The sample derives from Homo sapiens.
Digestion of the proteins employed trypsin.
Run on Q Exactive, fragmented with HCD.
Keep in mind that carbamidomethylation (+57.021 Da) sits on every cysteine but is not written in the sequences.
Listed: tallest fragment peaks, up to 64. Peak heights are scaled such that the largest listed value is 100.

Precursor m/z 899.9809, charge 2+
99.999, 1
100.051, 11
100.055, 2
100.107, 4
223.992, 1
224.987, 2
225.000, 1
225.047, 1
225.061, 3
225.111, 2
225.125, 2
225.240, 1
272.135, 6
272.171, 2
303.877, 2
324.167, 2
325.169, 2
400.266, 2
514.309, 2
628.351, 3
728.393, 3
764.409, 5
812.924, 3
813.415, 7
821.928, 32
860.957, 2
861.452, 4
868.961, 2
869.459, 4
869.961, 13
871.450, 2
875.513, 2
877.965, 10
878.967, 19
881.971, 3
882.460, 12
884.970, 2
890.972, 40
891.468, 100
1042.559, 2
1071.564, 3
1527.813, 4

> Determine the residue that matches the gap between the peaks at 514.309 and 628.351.
The gap comes to 114.042. The residue that fits is asparagine (N), residue mass 114.043.

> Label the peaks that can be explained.
272.17 is y(2) +PR, 400.27 is y(3) +K, 514.31 is y(4) +N, 628.35 is y(5) +N, 1071.56 is y(9), 821.93 is y(14) 2+, 272.14 is b(2) +RD, 728.39 is b(6), 1042.56 is b(9) +ASR, 812.92 is b(14) 2+, 813.42 is y(14)-NH3 2+, 890.97 is precursor-H2O 2+, 891.47 is precursor-NH3 2+

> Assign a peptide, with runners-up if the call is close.
1) RDITLEASRENNKPR (almost certain)